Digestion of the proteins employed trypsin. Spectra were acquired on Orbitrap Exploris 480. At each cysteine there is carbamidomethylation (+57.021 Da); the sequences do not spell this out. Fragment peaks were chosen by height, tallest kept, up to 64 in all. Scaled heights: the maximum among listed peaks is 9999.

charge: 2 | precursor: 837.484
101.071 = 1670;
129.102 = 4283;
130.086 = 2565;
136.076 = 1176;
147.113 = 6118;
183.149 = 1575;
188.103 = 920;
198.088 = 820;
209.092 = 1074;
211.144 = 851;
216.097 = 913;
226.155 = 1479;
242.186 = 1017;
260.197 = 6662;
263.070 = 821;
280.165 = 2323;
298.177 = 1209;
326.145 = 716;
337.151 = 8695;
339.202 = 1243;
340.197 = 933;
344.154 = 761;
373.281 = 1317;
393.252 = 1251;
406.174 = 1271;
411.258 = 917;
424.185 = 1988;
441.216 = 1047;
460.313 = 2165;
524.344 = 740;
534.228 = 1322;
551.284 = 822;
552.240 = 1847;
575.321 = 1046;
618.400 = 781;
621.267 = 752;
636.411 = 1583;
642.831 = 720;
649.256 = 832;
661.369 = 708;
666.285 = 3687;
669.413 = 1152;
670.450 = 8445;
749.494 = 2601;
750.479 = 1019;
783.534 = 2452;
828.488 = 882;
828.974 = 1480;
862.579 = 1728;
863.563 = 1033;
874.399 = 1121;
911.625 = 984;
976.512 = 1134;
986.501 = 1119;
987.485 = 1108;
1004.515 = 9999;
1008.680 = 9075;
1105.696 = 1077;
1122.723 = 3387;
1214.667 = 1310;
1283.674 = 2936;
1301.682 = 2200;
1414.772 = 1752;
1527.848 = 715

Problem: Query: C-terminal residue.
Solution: Lysine, symbol K.

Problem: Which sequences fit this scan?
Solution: [Gln->pyro-Glu]-QPQSQNPKLPLSILK, probability 0.99

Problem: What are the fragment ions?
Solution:
101.071	imm Q
129.102	y1-H2O
130.086	y1-NH3
147.113	y1
183.149	int LP-CO
188.103	int QS-CO
198.088	int QS-H2O
209.092	b2
211.144	int LP
216.097	int QS
226.155	int PK
242.186	y2-H2O
260.197	y2
280.165	int PLS-H2O
298.177	int PLS
326.145	int QSQ-H2O
337.151	b3
340.197	int NPK
344.154	int QSQ
373.281	y3
406.174	b4-H2O
411.258	int LPLS
424.185	b4
460.313	y4
524.344	int PLSIL
534.228	b5-H2O
551.284	b10^2
552.240	b5
636.411	int PKLPLS
642.831	b12-NH3^2
649.256	b6-NH3
666.285	b6
669.413	y12^2
670.450	y6
783.534	y7
828.974	precursor-NH3^2
874.399	b8-NH3
911.625	y8
986.501	b9-H2O
987.485	b9-NH3
1004.515	b9
1008.680	y9
1105.696	y10-NH3
1122.723	y10
1283.674	b12-H2O
1301.682	b12
1414.772	b13
1527.848	b14

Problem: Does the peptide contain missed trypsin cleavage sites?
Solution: n = 1; after K8.

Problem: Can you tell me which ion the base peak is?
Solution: Peak m/z 1004.515 -> b9: the first 9 residues (QPQSQNPKL), charge 1+.

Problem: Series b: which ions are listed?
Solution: b2, b3, b4, b5, b6, b9, b10, b12, b13 and b14.